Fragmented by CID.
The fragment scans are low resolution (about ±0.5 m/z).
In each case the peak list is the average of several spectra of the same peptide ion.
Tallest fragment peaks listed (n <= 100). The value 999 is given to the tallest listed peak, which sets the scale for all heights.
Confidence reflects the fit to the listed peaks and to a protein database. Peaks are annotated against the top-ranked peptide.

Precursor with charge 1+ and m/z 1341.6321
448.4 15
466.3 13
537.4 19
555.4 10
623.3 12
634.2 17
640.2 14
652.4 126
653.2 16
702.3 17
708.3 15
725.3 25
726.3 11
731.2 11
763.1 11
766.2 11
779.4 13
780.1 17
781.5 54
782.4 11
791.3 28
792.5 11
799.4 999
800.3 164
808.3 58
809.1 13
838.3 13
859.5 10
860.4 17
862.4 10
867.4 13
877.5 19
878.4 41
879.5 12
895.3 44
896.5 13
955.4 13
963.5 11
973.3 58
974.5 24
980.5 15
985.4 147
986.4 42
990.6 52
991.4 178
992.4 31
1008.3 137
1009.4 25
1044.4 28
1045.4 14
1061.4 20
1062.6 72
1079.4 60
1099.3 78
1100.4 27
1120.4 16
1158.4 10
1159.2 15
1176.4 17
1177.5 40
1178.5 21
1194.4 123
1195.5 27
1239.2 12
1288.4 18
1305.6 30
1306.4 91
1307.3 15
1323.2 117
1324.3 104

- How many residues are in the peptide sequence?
  It contains 12 residues.

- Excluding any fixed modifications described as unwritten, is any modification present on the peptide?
  None to report.

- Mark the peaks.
  799.4: y8 | 985.4: y9 +W | 1008.3: b9 | 1194.4: b11 +AD | 1061.4: b10-18 | 800.3: y8 iso1 | 986.4: y9 iso1 | 1009.4: b9 iso1 | 1195.5: b11 iso1

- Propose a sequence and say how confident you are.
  {"LENWPPASIADE": "99%"}

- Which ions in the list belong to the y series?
  y8 and y9.

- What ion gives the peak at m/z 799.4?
  m/z 799.4 corresponds to y8, i.e. the last 8 residues (PPASIADE), charge 1+.